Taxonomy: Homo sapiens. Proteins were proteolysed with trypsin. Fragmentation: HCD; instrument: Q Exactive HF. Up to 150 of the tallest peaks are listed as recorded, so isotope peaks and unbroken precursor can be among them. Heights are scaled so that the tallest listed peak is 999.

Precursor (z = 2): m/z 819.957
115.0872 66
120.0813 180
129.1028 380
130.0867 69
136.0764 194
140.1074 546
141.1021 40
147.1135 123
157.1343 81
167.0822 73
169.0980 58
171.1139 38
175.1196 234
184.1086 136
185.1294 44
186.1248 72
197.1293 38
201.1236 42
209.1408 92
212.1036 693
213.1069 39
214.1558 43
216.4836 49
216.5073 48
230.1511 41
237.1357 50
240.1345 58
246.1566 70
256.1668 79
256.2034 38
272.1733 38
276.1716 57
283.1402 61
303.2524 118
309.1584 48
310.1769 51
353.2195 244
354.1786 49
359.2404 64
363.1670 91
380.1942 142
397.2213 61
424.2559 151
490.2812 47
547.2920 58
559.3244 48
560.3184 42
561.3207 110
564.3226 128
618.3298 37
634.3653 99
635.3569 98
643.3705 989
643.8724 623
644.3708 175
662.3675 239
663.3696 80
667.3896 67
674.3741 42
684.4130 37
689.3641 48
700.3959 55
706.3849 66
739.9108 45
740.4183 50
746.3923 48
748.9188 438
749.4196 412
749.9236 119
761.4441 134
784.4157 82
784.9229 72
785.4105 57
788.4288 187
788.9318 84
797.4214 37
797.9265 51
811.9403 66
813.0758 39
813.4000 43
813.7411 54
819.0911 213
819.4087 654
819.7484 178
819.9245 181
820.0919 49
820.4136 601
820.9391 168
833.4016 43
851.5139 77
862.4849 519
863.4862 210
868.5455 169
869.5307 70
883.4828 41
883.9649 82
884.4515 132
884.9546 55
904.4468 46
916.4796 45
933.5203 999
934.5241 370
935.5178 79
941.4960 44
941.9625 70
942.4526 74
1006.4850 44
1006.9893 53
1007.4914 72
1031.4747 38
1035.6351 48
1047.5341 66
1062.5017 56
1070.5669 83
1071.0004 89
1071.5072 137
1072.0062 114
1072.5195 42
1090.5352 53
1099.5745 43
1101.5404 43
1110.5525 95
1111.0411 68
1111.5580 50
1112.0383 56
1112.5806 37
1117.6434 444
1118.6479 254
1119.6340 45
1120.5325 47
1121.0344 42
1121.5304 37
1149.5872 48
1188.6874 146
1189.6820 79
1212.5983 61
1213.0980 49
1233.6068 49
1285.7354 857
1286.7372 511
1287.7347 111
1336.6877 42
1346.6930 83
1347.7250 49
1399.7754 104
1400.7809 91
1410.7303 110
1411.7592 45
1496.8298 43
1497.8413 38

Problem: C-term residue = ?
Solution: Arginine, symbol R.

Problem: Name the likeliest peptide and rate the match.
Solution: AAPNPAK(prop)ATVTAMIAR
Probability: 90%

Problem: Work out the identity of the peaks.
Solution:
115.0872	a(2)
141.1021	AP-CO internal
157.1343	IA-CO internal
169.0980	AP internal
175.1196	y(1)
184.1086	PN-CO internal
185.1294	IA internal
201.1236	TV internal
212.1036	PN internal
213.1069	PN internal+i
240.1345	b(3)
246.1566	y(2)
256.1668	AK(prop) internal
283.1402	APN internal
309.1584	PNP internal
353.2195	PAK(prop) internal
354.1786	b(4)
359.2404	y(3)
380.1942	APNP internal
424.2559	PAK(prop)A internal
490.2812	y(4)
559.3244	y(10)²⁺
561.3207	y(5)
634.3653	y(12)-H2O²⁺
635.3569	PNPAK(prop)A internal
643.3705	y(12)²⁺
643.8724	y(12)²⁺+i
644.3708	y(12)²⁺+2i
662.3675	y(6)
663.3696	y(6)+i
689.3641	b(7)-NH3
700.3959	y(13)²⁺
706.3849	b(7)
739.9108	y(14)-H2O²⁺
740.4183	y(14)-H2O²⁺+i
748.9188	y(14)²⁺
749.4196	y(14)²⁺+i
749.9236	y(14)²⁺+2i
862.4849	y(8)
863.4862	y(8)+i
933.5203	y(9)
934.5241	y(9)+i
1117.6434	y(10)
1118.6479	y(10)+i
1188.6874	y(11)
1189.6820	y(11)+i
1285.7354	y(12)
1286.7372	y(12)+i
1287.7347	y(12)+2i
1399.7754	y(13)
1400.7809	y(13)+i
1496.8298	y(14)
1497.8413	y(14)+i